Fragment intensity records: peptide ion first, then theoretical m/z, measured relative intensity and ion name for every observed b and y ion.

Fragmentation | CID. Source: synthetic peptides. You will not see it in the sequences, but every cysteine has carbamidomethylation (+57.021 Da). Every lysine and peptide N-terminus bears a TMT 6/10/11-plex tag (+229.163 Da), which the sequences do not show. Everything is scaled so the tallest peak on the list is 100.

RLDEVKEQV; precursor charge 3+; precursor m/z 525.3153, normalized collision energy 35
307.695 ... 100 b3(2+)
960.556 ... 22 y6
372.216 ... 15 b4(2+)
664.901 ... 14 b7(2+)
600.379 ... 11 b6(2+)
732.445 ... 9 y4
480.782 ... 8 y6(2+)
728.930 ... 8 b8(2+)
831.514 ... 7 y5
193.639 ... 6 b1(2+)
421.750 ... 6 b5(2+)
386.271 ... 4 b1
614.382 ... 4 b3
246.145 ... 2 y2
416.260 ... 2 y5(2+)
499.355 ... 2 b2
250.181 ... 1 b2(2+)

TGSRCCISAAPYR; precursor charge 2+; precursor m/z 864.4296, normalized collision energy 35
1293.624 ... 100 b10
777.425 ... 67 y7
647.316 ... 50 b10(2+)
1553.740 ... 50 b12
631.372 ... 27 b4
1097.487 ... 27 y9
611.797 ... 23 b9(2+)
791.403 ... 23 b5
937.456 ... 23 y8
435.235 ... 20 y3
506.272 ... 20 y4
695.842 ... 20 b11(2+)
664.341 ... 17 y6
1222.587 ... 17 b9
699.324 ... 13 y12(2+)
577.309 ... 10 y5
951.434 ... 10 b6
1064.518 ... 10 b7
576.279 ... 7 b8(2+)
627.298 ... 7 y10(2+)
670.814 ... 7 y11(2+)
1151.550 ... 7 b8
475.271 ... 3 b3
1390.677 ... 3 b11

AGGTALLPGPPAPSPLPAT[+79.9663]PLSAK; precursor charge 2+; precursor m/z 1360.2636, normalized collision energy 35
813.503 ... 100 b7
700.419 ... 48 b6
1907.024 ... 40 y17
744.482 ... 36 y5
1809.971 ... 32 y16
1232.720 ... 26 b12
587.335 ... 23 b5
1303.722 ... 18 y10
1626.942 ... 17 b16
954.016 ... 16 y17(2+)
967.577 ... 16 b9
1093.586 ... 16 y8
1329.773 ... 14 b13
1210.164 ... 13 y23(2+)
1487.807 ... 13 y12
516.298 ... 11 b4
905.489 ... 9 y16(2+)
996.533 ... 9 y7
1390.754 ... 8 y11
1752.950 ... 8 y15
828.452 ... 7 y14(2+)
1010.558 ... 7 y18(2+)
1206.670 ... 7 y9
1416.805 ... 7 b14
1655.897 ... 7 y14
1064.630 ... 6 b10
534.345 ... 5 y3
1161.683 ... 5 b11
876.979 ... 4 y15(2+)
925.496 ... 4 y6
1181.653 ... 4 y22(2+)
1558.844 ... 4 y13
1795.031 ... 4 b18
910.556 ... 3 b8
1102.618 ... 3 y20(2+)
415.250 ... 2 b3
447.313 ... 2 y2
647.429 ... 2 y4
1513.858 ... 2 b15
779.926 ... 1 y13(2+)
1723.994 ... 1 b17
1976.046 ... 1 b19